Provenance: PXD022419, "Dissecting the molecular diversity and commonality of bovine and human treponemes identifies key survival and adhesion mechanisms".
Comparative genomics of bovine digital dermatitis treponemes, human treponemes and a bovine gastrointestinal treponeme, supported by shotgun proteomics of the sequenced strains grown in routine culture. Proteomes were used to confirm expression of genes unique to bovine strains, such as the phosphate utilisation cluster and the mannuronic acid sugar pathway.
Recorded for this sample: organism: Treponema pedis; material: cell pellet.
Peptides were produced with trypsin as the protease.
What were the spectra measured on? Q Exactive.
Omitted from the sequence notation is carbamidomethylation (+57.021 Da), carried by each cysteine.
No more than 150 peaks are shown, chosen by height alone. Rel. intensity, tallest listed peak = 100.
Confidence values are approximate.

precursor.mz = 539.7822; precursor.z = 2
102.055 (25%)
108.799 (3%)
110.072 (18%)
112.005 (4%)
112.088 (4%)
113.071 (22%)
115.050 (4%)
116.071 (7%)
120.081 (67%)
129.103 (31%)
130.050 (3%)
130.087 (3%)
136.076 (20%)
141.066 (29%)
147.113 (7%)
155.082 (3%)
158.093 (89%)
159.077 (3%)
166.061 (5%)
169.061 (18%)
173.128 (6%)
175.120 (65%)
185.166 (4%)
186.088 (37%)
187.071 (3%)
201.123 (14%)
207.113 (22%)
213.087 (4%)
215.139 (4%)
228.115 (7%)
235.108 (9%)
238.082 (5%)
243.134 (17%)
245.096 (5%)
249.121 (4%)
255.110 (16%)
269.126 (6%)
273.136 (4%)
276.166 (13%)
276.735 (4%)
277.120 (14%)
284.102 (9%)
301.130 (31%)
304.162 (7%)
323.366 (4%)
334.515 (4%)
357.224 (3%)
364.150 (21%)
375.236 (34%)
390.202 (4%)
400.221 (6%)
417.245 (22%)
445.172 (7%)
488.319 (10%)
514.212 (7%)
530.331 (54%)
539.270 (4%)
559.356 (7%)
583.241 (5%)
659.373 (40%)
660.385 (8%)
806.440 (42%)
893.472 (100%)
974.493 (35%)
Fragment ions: E immonium at 102.055; R-17 immonium at 112.088; F immonium at 120.081; AS-18 internal at 141.066; a2 at 158.093; AS internal at 159.077; b2-17 at 169.061; y1 at 175.120; b2 at 186.088; SF-28 internal at 207.113; EL-28 internal at 215.139; SF internal at 235.108; EL internal at 243.134; FE-28 internal at 249.121; b3-18 at 255.110; FE internal at 277.120; y2 at 304.162; SFE internal at 364.150; FEL internal at 390.202; y3-17 at 400.221; y3 at 417.245; y4 at 530.331; y5 at 659.373; y6 at 806.440; y7 at 893.472
Matches: {"NASFELIER": "near certain, 99%"}
PTMs: none; Precursor mass error: +4.1 ppm; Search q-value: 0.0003; From protein: OmpA protein (TPE_2506, S6A1Y0); Location: 49-57; Measured neutral mass: 1077.550 Da; Order not fixed by the main ion series: N1-A2